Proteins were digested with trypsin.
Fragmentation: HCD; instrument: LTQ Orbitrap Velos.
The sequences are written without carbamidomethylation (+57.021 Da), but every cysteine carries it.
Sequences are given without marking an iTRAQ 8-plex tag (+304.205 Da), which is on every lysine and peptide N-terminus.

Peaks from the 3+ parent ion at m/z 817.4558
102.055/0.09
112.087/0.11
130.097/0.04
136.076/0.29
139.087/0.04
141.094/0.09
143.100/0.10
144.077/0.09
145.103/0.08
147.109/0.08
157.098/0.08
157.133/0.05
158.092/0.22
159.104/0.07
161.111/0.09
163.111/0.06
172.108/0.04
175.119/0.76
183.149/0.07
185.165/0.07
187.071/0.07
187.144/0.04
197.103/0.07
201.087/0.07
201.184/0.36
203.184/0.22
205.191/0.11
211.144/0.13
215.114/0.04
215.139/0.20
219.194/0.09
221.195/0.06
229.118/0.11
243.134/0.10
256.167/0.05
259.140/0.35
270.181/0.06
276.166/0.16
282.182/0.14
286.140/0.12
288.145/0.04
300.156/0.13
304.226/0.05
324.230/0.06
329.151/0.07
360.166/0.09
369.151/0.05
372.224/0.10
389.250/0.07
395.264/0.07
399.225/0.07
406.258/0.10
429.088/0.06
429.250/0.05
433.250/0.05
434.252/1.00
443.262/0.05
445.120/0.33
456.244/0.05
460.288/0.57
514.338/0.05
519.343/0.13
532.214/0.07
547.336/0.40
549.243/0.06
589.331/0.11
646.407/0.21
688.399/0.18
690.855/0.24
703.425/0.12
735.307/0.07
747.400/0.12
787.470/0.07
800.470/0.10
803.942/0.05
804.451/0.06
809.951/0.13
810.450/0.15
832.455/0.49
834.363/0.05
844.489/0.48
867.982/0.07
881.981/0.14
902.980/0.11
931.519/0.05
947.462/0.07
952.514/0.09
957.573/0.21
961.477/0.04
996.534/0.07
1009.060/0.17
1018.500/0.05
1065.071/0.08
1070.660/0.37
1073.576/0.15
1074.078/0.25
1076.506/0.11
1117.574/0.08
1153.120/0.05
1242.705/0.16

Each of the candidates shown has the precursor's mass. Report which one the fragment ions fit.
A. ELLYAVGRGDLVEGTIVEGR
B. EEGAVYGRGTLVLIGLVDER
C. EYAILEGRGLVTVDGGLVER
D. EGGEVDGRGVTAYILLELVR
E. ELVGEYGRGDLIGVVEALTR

E
The b and y ion matches total 5 for A, 5 for B, 5 for C, 3 for D and 24 for E.

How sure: 99%
Identified fragments: 175.119 is y1, 276.166 is y2, 389.250 is y3, 460.288 is y4, 589.331 is y5, 688.399 is y6, 787.470 is y7, 844.489 is y8, 957.573 is y9, 1070.660 is y10, 1242.705 is y12, 809.951 is y15++, 902.980 is y17++, 952.514 is y18++, 1009.060 is y19++, 434.252 is b1, 547.336 is b2, 646.407 is b3, 703.425 is b4, 690.855 is b10++, 747.400 is b11++, 803.942 is b12++, 881.981 is b14++, 931.519 is b15++, 158.092 is y1-NH3, 259.140 is y2-NH3, 372.224 is y3-NH3, 443.262 is y4-NH3, 406.258 is a1, 519.343 is a2, 157.098 is int. VG, 187.071 is int. GE, 187.144 is int. LT-CO, 201.087 is int. EA, 215.139 is int. LT, 229.118 is int. DL, 256.167 is int. GVV, 270.181 is int. LVG, 286.140 is int. VGE, 300.156 is int. VEA, 329.151 is int. RGD, 399.225 is int. LVGE, 102.055 is immonium E, 112.087 is immonium R-NH3, 136.076 is immonium Y, 804.451 is b12++ isotope, 810.450 is y15++ isotope